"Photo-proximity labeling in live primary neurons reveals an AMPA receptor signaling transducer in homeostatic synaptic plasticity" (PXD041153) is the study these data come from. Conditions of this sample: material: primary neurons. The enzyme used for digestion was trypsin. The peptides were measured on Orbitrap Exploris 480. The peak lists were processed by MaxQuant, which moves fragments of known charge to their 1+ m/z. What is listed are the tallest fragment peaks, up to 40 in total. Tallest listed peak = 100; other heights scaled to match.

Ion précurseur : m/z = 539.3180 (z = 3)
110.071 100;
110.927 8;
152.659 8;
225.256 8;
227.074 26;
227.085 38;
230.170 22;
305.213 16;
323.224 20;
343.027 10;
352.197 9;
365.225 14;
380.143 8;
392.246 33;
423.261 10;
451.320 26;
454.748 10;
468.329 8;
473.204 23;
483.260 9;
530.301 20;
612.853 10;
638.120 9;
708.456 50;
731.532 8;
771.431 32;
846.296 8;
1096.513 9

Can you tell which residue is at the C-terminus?
It is lysine (K).

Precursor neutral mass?
The value is 1614.932 Da, the product of (m/z − 1.00728) and 3.

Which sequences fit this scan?
[+304.2071]-SPPGGAHGSLK[+304.2071] [firm, 99%]

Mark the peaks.
m/z 110.07: imm H
m/z 305.21: intact tag
m/z 392.25: b1+
m/z 423.26: y5++
m/z 451.32: y1+
m/z 454.75: b7++
m/z 483.26: b8++
m/z 612.85: y10++
m/z 708.46: y4+
m/z 771.43: b6+

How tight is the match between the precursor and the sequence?
Calculation gives m/z 539.3186, hence an error of -1.1 ppm.